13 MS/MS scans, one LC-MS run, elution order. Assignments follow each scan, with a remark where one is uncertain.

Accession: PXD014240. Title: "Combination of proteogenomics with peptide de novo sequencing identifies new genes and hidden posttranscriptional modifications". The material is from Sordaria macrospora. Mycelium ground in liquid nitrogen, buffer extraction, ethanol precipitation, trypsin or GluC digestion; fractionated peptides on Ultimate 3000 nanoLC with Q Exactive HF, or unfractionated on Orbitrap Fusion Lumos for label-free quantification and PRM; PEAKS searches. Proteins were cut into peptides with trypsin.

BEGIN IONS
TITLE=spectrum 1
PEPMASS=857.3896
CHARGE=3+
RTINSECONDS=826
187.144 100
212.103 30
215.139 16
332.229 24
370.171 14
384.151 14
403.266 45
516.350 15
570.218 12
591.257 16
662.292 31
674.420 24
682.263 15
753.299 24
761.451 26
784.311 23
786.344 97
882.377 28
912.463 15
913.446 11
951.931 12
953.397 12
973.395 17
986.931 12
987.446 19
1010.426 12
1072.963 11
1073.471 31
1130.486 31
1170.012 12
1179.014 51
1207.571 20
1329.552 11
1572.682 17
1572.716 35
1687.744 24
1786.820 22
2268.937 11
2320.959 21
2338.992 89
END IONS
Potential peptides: {"TIPNGDADVDGNGHGTHC[Trioxidation]SGTIAGKK": "85%", "anything else": "15%"}
Modifications: trioxidation on C18 | Intensity explained: 48% | Measured neutral mass: 2569.147 Da
Interpreted peaks: a2 = 187.144 | internal PN = 212.103 | b2 = 215.139 | y3 = 332.229 | internal PNGD = 384.151 | y4 = 403.266 | y5 = 516.350 | internal PNGDAD = 570.218 | y7 = 674.420 | y8 = 761.451 | y22++ = 1072.963 | y12 = 1207.571 | y16 = 1572.716 | y17 = 1687.744 | y18 = 1786.820 | y24-NH3 = 2338.992

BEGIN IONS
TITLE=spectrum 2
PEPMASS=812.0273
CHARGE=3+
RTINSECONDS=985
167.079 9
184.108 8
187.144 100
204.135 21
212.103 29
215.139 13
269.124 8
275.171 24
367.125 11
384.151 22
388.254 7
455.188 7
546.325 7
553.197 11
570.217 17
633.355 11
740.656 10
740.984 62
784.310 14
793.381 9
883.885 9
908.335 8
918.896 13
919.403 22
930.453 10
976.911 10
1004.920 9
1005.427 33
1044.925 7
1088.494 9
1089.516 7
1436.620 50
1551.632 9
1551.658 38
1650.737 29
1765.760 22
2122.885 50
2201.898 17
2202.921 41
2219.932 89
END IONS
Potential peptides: {"TIPNGDADVDGN[Ammonia-loss]GHGTHC[Carbamidomethyl]SGTIAGK": "70%", "anything else": "30%"}
Measured neutral mass: 2433.060 Da
Interpreted peaks: internal PN-CO = 184.108 | a2 = 187.144 | y2 = 204.135 | internal PN = 212.103 | b2 = 215.139 | internal PNG = 269.124 | y3 = 275.171 | internal PNGD = 384.151 | y4 = 388.254 | internal PNGDA = 455.188 | y6 = 546.325 | internal PNGDAD = 570.217 | y7 = 633.355 | y8 = 793.381 | y19++ = 918.896 | y19++ 13C = 919.403 | y9 = 930.453 | y21++ = 1004.920 | y15 = 1436.620 | y16 = 1551.658 | y17 = 1650.737 | y18 = 1765.760 | y22 = 2122.885 | y23-H2O = 2201.898 | y23-NH3 = 2202.921 | y23 = 2219.932

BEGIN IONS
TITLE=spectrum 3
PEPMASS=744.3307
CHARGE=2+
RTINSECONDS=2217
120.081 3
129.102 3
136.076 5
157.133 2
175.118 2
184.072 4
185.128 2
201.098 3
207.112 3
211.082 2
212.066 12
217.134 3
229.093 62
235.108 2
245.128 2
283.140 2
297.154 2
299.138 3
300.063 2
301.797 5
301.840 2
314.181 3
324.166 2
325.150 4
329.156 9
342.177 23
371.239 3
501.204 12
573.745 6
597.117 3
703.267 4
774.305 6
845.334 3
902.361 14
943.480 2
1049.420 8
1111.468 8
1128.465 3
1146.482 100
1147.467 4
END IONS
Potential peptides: {"NNIPFGAASDGDGD[Dehydrated]R": "85%", "anything else": "15%"}
Modifications: dehydration on D14 | Intensity explained: 84% | Measured neutral mass: 1486.647 Da
Interpreted peaks: immonium F = 120.081 | y1 = 175.118 | a2 = 201.098 | b2-H2O = 211.082 | b2-NH3 = 212.066 | internal PF-CO = 217.134 | b2 = 229.093 | internal PF = 245.128 | a3 = 314.181 | b3-H2O = 324.166 | b3-NH3 = 325.150 | y3 = 329.156 | b3 = 342.177 | y5 = 501.204 | y12++ = 573.745 | y7 = 703.267 | y8 = 774.305 | y9 = 845.334 | y10 = 902.361 | y11 = 1049.420 | y12-H2O = 1128.465 | y12 = 1146.482

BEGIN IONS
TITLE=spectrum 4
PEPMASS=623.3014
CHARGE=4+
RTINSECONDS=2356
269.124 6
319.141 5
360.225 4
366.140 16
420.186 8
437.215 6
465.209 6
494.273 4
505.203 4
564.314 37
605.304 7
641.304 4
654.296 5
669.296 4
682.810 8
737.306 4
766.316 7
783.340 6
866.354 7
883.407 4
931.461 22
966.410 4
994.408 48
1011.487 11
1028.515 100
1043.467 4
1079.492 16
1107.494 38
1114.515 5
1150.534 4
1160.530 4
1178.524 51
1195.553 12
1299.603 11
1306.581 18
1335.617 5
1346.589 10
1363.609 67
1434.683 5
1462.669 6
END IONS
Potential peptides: {"SVEM[Oxidation]HHEQLAQGVPGD[Dehydrated]NVGFNVK": "80%", "anything else": "20%"}
Measured neutral mass: 2489.176 Da
Interpreted peaks: internal GFN = 319.141 | y3 = 360.225 | internal PGD[Dehydrated]N = 366.140 | internal PGD[Dehydrated]NV = 465.209 | y5 = 564.314 | b6 = 737.306 | b7 = 866.354 | y9 = 931.461 | a8 = 966.410 | b8 = 994.408 | y10-NH3 = 1011.487 | y10 = 1028.515 | y20-NH3++ = 1079.492 | b9 = 1107.494 | b21-NH3++ = 1114.515 | a10 = 1150.534 | b10-H2O = 1160.530 | b10 = 1178.524 | b12-CH4SO = 1299.603 | b11 = 1306.581 | a12 = 1335.617 | b12-NH3 = 1346.589 | b12 = 1363.609 | a13 = 1434.683 | b13 = 1462.669

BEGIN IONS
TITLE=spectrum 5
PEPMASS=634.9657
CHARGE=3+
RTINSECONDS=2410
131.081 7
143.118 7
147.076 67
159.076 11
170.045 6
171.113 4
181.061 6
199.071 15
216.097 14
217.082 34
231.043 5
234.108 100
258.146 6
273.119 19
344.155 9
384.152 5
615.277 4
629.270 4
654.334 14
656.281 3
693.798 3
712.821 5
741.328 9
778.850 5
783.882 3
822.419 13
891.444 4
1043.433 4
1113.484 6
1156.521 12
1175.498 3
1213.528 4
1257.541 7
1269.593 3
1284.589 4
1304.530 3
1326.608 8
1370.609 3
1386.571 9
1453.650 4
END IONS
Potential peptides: {"TGNAGPRPAC[Glutathione]GVIGISQ": "85%", "anything else": "15%"}
Modifications: glutathionylation on C10 | Intensity explained: 73% | Measured neutral mass: 1901.875 Da
Interpreted peaks: a2 = 131.081 | internal IG-CO = 143.118 | y1 = 147.076 | b2 = 159.076 | internal IG = 171.113 | y2-H2O = 216.097 | y2-NH3 = 217.082 | y2 = 234.108 | internal GIS = 258.146 | b3 = 273.119 | b4 = 344.155 | b5-NH3 = 384.152 | b7 = 654.334 | b12++ = 693.798 | b13-H2O++ = 741.328 | b14++ = 778.850 | b9 = 822.419

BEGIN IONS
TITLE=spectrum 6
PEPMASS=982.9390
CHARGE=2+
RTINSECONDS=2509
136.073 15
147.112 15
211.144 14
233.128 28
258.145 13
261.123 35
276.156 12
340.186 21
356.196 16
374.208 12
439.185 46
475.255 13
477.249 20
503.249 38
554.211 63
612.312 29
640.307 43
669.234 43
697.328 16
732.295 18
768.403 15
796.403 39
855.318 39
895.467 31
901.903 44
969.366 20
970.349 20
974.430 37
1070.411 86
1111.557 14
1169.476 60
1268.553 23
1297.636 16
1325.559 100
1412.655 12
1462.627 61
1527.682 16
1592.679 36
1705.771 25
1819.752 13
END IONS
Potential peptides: {"YPIEHGVVTNWDDM[Dioxidation]EK": "90%"}
Modifications: dioxidation on M14 | Intensity explained: 81% | Measured neutral mass: 1963.863 Da
Interpreted peaks: immonium Y = 136.073 | y1 = 147.112 | internal PI = 211.144 | a2 = 233.128 | y2-H2O = 258.145 | b2 = 261.123 | y2 = 276.156 | internal PIE = 340.186 | b3-H2O = 356.196 | b3 = 374.208 | y3 = 439.185 | a4 = 475.255 | b4 = 503.249 | y4 = 554.211 | a5 = 612.312 | b5 = 640.307 | y5 = 669.234 | b6 = 697.328 | a7 = 768.403 | b7 = 796.403 | y6 = 855.318 | b8 = 895.467 | y7 = 969.366 | prec-NH3++ = 974.430 | y8 = 1070.411 | y9 = 1169.476 | y10 = 1268.553 | y11 = 1325.559 | y12 = 1462.627

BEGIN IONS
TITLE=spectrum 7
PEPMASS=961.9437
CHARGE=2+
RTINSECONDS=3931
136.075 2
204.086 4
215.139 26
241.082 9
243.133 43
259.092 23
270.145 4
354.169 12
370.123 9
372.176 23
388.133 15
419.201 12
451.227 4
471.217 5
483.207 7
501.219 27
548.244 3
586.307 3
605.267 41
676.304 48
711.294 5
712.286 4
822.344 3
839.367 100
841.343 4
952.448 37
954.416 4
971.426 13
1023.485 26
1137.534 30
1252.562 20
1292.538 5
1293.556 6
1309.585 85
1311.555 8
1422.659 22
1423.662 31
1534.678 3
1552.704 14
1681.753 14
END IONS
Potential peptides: {"IEEELGDNAIYAGEN[Ammonia-loss]FR": "70%", "anything else": "30%"}
Measured neutral mass: 1921.873 Da
Interpreted peaks: immonium Y = 136.075 | a2 = 215.139 | internal EE-H2O = 241.082 | b2 = 243.133 | internal EE = 259.092 | b3-H2O = 354.169 | internal EEE-H2O = 370.123 | b3 = 372.176 | internal EEE = 388.133 | y3 = 419.201 | b4-H2O = 483.207 | b4 = 501.219 | y4 = 548.244 | y5 = 605.267 | y6 = 676.304 | y7-NH3 = 822.344 | y7 = 839.367 | y8 = 952.448 | b9-NH3 = 954.416 | b9 = 971.426 | y9 = 1023.485 | y10 = 1137.534 | y11 = 1252.562 | y12-NH3 = 1292.538 | y12 = 1309.585 | y13 = 1422.659 | y13 13C = 1423.662 | y14-NH3 = 1534.678

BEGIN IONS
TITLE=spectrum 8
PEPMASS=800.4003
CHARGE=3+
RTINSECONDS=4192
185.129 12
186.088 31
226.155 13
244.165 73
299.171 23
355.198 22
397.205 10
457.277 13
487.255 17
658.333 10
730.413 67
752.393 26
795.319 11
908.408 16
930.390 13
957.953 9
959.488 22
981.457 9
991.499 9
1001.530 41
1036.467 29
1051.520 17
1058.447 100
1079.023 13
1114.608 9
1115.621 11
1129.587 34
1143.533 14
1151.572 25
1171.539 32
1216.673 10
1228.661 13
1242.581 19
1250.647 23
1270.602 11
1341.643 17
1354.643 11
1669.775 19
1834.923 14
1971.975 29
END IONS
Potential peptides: {"NAIEHDDIQIVAVNDPFIEPK plus a sodium ion in place of a proton (+21.982 Da), site not determined": "90%"}
Measured neutral mass: 2398.179 Da
Interpreted peaks: internal AI = 185.129 | b2 = 186.088 | y2-H2O = 226.155 | y2 = 244.165 | b3 = 299.171 | y3-H2O = 355.198 | internal PFIE = 487.255 | y6 = 730.413 | b8 = 930.390 | y8 = 959.488 | b9 = 1058.447 | y10 = 1129.587 | a10 = 1143.533 | b10 = 1171.539 | y11 = 1228.661 | b11 = 1270.602 | b12 = 1341.643 | b15 = 1669.775 | y16 = 1834.923 | y17 = 1971.975

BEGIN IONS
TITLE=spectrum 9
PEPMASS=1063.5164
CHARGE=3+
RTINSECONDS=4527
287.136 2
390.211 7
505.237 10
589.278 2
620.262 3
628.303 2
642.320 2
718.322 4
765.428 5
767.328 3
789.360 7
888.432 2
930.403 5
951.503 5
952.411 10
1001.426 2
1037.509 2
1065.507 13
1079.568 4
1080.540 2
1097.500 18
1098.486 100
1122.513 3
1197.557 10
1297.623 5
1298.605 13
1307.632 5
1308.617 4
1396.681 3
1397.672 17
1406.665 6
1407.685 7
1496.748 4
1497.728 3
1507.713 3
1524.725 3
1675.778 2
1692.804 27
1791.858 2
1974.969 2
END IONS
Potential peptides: {"MRETAEAYLGGQVTNAVVTVPAYFN[Deamidated]DSQR": "99%"}
Modifications: deamidation on N25 | Intensity explained: 79% | Measured neutral mass: 3187.527 Da
Interpreted peaks: internal TNA = 287.136 | y3 = 390.211 | y4 = 505.237 | b5 = 589.278 | y5 = 620.262 | b6 = 718.322 | y6 = 767.328 | b7 = 789.360 | y7 = 930.403 | b8 = 952.411 | y8 = 1001.426 | b20-NH3++ = 1037.509 | b9 = 1065.507 | y9 = 1098.486 | b10 = 1122.513 | y10 = 1197.557 | y11 = 1298.605 | y12 = 1397.672 | b13 = 1406.665 | y13 = 1496.748 | b14 = 1507.713 | b16-NH3 = 1675.778 | b16 = 1692.804 | b17 = 1791.858 | b19-NH3 = 1974.969

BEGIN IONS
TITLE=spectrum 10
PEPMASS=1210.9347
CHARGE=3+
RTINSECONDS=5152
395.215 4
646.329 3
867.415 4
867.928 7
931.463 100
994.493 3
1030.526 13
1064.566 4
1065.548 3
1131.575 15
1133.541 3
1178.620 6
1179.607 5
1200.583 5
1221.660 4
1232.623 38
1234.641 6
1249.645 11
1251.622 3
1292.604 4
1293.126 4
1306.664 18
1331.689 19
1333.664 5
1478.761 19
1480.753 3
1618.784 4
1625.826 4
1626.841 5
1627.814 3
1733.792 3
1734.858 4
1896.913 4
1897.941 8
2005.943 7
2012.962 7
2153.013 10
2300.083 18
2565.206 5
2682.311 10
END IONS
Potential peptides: {"HTRPGLLSMANAGPNTN[Deamidated]GSQFFVTTVPTSWLDGR": "85%", "anything else": "15%"}
Modifications: deamidation on N17 | Intensity explained: 80% | Measured neutral mass: 3629.782 Da
Interpreted peaks: b3 = 395.215 | y5 = 646.329 | b17++ = 867.415 | y8 = 931.463 | y9 = 1030.526 | b10 = 1064.566 | y10 = 1131.575 | y11 = 1232.623 | b12 = 1249.645 | b25-NH3++ = 1292.604 | b13 = 1306.664 | y12 = 1331.689 | y13 = 1478.761 | y14 = 1625.826 | y14 13C = 1626.841 | y17 = 1897.941 | b20 = 2005.943 | y18 = 2012.962 | b21 = 2153.013 | b22 = 2300.083 | b26-H2O = 2682.311

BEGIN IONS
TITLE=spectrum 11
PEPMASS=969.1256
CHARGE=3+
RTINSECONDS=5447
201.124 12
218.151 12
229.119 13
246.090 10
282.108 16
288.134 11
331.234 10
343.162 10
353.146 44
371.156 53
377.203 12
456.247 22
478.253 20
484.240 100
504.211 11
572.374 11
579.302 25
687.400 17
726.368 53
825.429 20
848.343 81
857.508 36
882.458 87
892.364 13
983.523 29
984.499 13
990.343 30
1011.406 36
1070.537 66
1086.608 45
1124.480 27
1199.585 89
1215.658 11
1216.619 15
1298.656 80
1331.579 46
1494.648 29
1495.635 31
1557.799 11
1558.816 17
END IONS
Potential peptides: {"DPSAIPW[Trp->Kynurenin]SETGADYIVESTGVFTTTEK": "80%", "anything else": "20%"}
Measured neutral mass: 2904.355 Da
Interpreted peaks: internal VE-CO = 201.124 | internal VE = 229.119 | b3-H2O = 282.108 | internal PW[Trp->Kynurenin] = 288.134 | a4 = 343.162 | b4-H2O = 353.146 | b4 = 371.156 | y3 = 377.203 | a5 = 456.247 | y4 = 478.253 | b5 = 484.240 | internal PW[Trp->Kynurenin]SE = 504.211 | y5 = 579.302 | y6 = 726.368 | y7 = 825.429 | y8 = 882.458 | y10 = 1070.537 | y11 = 1199.585 | y12 = 1298.656 | b13 = 1331.579 | b14 = 1494.648

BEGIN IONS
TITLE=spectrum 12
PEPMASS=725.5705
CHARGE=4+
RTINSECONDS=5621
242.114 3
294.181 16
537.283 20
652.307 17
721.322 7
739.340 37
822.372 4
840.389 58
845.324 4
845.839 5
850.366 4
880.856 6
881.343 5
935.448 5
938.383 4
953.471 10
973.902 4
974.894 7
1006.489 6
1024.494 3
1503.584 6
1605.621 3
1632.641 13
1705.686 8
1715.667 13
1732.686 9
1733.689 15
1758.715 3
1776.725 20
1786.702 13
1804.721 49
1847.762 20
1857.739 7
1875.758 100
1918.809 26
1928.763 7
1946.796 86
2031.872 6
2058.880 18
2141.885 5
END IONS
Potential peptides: {"GPSVLSEYYENPEETAAALTSDGWFK + a calcium ion in place of two protons (+37.947 Da) (site open)": "40%", "anything else": "60%"}
Measured neutral mass: 2898.253 Da
Interpreted peaks: b3 = 242.114 | y2 = 294.181 | y4 = 537.283 | y5 = 652.307 | y6 = 739.340 | y7-H2O = 822.372 | y7 = 840.389 | y8 = 953.471 | y9-H2O = 1006.489 | b13 = 1503.584 | b14 = 1632.641 | a15 = 1705.686 | b15-H2O = 1715.667 | b15 = 1733.689 | a16 = 1776.725 | b16-H2O = 1786.702 | b16 = 1804.721 | a17 = 1847.762 | b17-H2O = 1857.739 | b17 = 1875.758 | a18 = 1918.809 | b18 = 1946.796

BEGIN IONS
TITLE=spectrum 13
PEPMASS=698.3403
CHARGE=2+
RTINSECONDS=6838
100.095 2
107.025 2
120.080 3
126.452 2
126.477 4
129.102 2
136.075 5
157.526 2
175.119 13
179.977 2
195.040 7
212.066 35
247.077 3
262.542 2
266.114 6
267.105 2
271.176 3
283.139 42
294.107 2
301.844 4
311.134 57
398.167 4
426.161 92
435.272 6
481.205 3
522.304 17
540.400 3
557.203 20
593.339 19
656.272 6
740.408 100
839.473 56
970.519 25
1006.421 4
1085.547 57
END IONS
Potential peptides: {"N[Ammonia-loss]NVDMVFASFIR": "35%", "NN[Ammonia-loss]VDMVFASFIR": "35%", "anything else": "30%"}
The site of the modification is ambiguous.
Measured neutral mass: 1394.666 Da
Interpreted peaks for the first candidate: immonium F = 120.080 | y1 = 175.119 | b2-NH3 = 195.040 | b2 = 212.066 | internal DM = 247.077 | y2-NH3 = 271.176 | a3 = 283.139 | b3-NH3 = 294.107 | b3 = 311.134 | a4 = 398.167 | b4 = 426.161 | y3 = 435.272 | y4 = 522.304 | b5 = 557.203 | y5 = 593.339 | b6 = 656.272 | y6 = 740.408 | y7 = 839.473 | y8 = 970.519 | y9 = 1085.547